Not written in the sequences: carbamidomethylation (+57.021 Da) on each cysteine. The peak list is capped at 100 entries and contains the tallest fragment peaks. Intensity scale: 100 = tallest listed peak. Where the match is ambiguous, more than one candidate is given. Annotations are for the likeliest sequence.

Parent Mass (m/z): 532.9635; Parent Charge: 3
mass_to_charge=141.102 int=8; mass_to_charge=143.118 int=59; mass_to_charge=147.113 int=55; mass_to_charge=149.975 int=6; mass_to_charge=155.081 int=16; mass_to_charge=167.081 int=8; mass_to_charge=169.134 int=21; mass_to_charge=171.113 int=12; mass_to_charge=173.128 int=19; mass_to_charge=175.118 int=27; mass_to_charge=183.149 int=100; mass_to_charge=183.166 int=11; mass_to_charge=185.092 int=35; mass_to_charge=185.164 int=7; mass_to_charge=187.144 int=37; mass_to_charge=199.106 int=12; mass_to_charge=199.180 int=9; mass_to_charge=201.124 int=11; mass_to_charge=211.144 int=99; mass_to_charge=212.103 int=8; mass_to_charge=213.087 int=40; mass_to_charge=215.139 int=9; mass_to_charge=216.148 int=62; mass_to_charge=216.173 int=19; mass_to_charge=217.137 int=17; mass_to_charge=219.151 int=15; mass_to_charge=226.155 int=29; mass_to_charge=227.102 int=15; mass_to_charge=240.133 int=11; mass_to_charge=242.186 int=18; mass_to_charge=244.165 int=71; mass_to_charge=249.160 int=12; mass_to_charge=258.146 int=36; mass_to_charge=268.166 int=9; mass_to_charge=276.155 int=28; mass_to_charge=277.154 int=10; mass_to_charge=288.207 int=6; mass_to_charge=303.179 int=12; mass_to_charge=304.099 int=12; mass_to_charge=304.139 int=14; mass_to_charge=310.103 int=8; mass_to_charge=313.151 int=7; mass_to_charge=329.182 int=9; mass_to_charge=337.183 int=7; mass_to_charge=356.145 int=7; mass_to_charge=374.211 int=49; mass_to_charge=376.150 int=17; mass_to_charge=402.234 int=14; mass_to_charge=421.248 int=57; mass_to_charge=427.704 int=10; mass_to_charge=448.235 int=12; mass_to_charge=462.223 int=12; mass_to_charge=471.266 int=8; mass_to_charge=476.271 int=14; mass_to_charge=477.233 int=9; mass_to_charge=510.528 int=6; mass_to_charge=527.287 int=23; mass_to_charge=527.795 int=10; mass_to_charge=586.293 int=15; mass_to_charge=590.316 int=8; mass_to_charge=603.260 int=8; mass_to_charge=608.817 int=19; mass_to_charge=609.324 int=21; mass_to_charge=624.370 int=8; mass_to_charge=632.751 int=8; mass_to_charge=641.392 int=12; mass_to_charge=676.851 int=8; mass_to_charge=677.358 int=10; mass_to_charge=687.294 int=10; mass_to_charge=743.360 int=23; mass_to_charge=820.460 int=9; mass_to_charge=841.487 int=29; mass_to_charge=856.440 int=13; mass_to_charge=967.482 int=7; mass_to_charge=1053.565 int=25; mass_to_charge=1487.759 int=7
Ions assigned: 143.118 -> a2, 147.113 -> y1, 171.113 -> b2, 268.166 -> b3, 402.234 -> y4, 421.248 -> y8++, 527.287 -> y10++, 608.817 -> y11++, 609.324 -> y11++ isotope, 841.487 -> y8, 1053.565 -> y10
Candidates:
1. GLPLYPDPSRVPGTK (confidence 0.99)
Chemical formula: C73H117N19O21
Error: +1.0 ppm
Share of listed intensity explained: 21%
Backbone bonds with an ion: 7 of 14
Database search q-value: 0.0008
From protein: AP2-associated protein kinase 1 (AAK1, H2XJE8)
Observed mass: 1595.869 Da
Order not shown by the fragments: G1-L2, P6-D7, P8-V11, P12-T14

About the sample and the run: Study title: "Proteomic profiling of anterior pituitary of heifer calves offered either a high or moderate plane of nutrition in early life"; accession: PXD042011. The sample derives from Bos taurus. Sample details: material: anterior pituitary; time: 21 weeks of age. Digestion protease: trypsin. Fragmentation: HCD; instrument: Q Exactive HF.